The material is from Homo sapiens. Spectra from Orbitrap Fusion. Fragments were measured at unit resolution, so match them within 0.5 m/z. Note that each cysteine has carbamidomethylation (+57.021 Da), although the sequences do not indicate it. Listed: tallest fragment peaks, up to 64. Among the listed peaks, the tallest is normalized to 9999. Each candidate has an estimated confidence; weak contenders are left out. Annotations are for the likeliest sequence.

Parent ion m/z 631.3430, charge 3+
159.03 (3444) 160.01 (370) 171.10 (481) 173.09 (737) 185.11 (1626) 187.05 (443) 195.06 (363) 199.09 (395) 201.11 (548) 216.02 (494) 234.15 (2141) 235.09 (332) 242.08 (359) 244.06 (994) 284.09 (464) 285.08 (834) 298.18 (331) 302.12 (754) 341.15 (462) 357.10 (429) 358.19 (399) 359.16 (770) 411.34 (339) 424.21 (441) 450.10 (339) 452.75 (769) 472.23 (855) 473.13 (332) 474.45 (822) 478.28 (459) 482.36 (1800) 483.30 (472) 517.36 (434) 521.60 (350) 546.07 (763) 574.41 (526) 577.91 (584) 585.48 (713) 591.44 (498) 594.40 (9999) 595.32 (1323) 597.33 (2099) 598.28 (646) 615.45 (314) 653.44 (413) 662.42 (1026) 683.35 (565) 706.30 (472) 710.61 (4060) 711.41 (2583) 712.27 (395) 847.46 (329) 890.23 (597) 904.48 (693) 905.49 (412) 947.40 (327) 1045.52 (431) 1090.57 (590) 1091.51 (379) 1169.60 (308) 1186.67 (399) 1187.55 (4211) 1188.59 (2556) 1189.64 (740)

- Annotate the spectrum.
  y_1 (185.11) | y_2 (298.18) | y_3 (411.34) | y_4 (482.36) | y_5 (597.33) | y_7 (847.46) | y_7^2 (424.21) | y_8 (904.48) | y_8^2 (452.75) | y_9^2 (517.36) | y_10 (1090.57) | y_11 (1187.55) | y_11^2 (594.40) | y_12^2 (662.42) | y_13^3 (474.45) | b_2 (171.10) | b_3 (357.10) | b_4 (472.23) | b_5^2 (285.08) | b_10 (1045.52) | y_11-H2O (1169.60) | y_6 or y_13^2 (710.61) | immonium W (159.03) | b_4 M+1 (473.13) | y_4 M+1 (483.30) | y_5 M+1 (598.28) | y_8 M+1 (905.49) | y_10 M+1 (1091.51) | y_11 M+1 (1188.59)

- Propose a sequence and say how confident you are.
  LGWDPK(+8.01)PGEGHLDALLR(+10.01) [very strong]